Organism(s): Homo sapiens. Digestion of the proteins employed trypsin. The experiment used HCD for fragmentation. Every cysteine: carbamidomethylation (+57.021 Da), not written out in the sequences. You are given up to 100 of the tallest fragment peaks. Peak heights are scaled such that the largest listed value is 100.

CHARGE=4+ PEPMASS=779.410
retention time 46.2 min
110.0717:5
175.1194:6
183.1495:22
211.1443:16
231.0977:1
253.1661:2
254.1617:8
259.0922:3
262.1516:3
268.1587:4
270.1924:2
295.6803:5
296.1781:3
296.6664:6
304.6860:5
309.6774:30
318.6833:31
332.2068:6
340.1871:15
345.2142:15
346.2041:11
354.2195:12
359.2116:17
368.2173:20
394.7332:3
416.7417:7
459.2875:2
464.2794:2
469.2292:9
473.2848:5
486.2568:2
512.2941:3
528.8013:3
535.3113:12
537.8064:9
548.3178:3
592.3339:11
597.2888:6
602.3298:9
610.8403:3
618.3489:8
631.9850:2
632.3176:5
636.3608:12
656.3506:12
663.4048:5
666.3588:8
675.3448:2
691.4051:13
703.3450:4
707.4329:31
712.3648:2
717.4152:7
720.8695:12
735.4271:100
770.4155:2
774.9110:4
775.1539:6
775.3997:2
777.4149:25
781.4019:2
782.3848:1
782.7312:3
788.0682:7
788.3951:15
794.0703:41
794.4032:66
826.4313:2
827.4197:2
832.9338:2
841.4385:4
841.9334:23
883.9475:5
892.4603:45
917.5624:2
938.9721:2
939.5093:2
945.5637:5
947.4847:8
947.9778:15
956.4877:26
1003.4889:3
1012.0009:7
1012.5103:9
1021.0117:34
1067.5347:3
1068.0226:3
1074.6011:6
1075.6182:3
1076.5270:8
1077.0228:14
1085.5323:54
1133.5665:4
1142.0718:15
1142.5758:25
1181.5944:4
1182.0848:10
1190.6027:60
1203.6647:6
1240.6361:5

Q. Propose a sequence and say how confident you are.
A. LRQHTVPLEEQTELESERLWQHVTR (99%)

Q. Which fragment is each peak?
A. 110.0717 [imm(H)]; 175.1194 [y1+]; 183.1495 [int. PL-CO]; 211.1443 [int. PL]; 231.0977 [int. TE]; 253.1661 [b2-NH3+]; 259.0922 [int. EE]; 268.1587 [b4++]; 270.1924 [b2+]; 309.6774 [b5-H2O++]; 318.6833 [b5++]; 340.1871 [int. PLE]; 359.2116 [b6-H2O++]; 368.2173 [b6++]; 416.7417 [b7++]; 464.2794 [b8-H2O++]; 469.2292 [int. PLEE]; 473.2848 [b8++]; 512.2941 [y4+]; 528.8013 [b9-H2O++]; 535.3113 [b4+]; 537.8064 [b9++]; 548.3178 [y8++]; 597.2888 [int. PLEEQ]; 602.3298 [b10++]; 618.3489 [b5-H2O+]; 636.3608 [b5+]; 656.3506 [y10++]; 666.3588 [b11++]; 707.4329 [a6+]; 712.3648 [y11-NH3++]; 717.4152 [b6-H2O+]; 720.8695 [y11++]; 735.4271 [b6+]; 774.9110 [precursor-H2O++++]; 775.1539 [precursor-NH3++++]; 775.3997 [precursor-NH3++++ M+1]; 777.4149 [y12++]; 781.4019 [b13++]; 794.0703 [y19+++]; 794.4032 [y19+++ M+1]; 826.4313 [y6+]; 832.9338 [y13-H2O++]; 841.9334 [y13++]; 883.9475 [y14-NH3++]; 892.4603 [y14++]; 939.5093 [y7+]; 945.5637 [b8+]; 947.4847 [y15-H2O++]; 947.9778 [y15-NH3++]; 956.4877 [y15++]; 1012.0009 [y16-H2O++]; 1012.5103 [y16-H2O++ M+1]; 1021.0117 [y16++]; 1074.6011 [b9+]; 1076.5270 [y17-H2O++]; 1077.0228 [y17-NH3++]; 1085.5323 [y17++]; 1133.5665 [y18-NH3++]; 1142.0718 [y18++]; 1142.5758 [y18++ M+1]; 1181.5944 [y19-H2O++]; 1182.0848 [y19-NH3++]; 1190.6027 [y19++]

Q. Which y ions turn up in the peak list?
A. y1, y4, y6, y7, y8, y10, y11, y12, y13, y14, y15, y16, y17, y18 and y19.